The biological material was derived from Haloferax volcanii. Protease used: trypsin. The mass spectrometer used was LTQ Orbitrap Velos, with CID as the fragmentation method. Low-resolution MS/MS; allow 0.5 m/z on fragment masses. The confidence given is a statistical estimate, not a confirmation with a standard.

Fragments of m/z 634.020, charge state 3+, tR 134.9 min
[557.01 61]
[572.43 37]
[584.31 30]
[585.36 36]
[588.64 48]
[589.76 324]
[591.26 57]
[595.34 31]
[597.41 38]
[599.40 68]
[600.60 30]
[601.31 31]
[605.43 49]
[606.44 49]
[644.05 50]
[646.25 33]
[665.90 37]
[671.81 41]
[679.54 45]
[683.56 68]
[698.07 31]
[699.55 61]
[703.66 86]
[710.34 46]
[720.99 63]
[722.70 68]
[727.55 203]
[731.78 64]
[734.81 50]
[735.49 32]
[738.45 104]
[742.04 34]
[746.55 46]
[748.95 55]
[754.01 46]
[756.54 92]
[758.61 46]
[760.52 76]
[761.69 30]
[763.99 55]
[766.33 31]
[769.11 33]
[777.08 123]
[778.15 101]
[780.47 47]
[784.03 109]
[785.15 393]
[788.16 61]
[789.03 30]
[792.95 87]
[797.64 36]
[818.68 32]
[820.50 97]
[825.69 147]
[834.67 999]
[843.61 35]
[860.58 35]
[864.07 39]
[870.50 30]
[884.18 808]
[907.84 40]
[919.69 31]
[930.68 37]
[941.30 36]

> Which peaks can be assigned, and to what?
727.55: b14(2+)
785.15: b15(2+)
820.50: y7
825.69: b16-H2O(2+)
834.67: b16(2+)
884.18: b17(2+)

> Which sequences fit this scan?
TLGIGELIIAVNKMDVVD (fairly confident)

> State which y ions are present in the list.
y7.

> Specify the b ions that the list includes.
b14, b15, b16 and b17.